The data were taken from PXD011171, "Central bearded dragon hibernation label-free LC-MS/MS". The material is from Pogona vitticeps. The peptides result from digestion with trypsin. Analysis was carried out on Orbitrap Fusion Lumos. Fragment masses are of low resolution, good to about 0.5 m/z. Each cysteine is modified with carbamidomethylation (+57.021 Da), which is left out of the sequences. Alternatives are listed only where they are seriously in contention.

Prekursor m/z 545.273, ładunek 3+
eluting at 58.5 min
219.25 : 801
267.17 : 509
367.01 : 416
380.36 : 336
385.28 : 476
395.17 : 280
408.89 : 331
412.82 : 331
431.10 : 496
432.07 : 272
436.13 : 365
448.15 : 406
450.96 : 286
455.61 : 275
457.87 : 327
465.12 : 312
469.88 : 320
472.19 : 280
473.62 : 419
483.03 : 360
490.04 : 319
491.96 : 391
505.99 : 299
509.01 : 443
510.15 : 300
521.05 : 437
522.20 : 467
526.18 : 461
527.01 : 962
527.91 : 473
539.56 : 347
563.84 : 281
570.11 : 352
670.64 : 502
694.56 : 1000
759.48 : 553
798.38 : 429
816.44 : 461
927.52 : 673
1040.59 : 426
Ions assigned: 385.28 -> y3 +PIR; 522.20 -> y4 +H; 798.38 -> y6 +EF; 927.52 -> y7 +E; 1040.59 -> y8 +L; 521.05 -> y8++; 670.64 -> y11++ +AEV; 267.17 -> a2; 455.61 -> y7-H2O++ or y7-NH3++; 539.56 -> precursor-H2O+++
Leading candidate: YMAEVLEEFHPIR [0.99]
Modified residues: none | Calculated mass: 1632.7970 Da | Matched intensity: 26% | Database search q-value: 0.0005 | From protein: NADH dehydrogenase [ubiquinone] 1 subunit C2 (NDUFC2, A0A6J0V4Y8) | Residues: 101-113 | Taxon: Pogona vitticeps | Precursor neutral mass: 1632.797 Da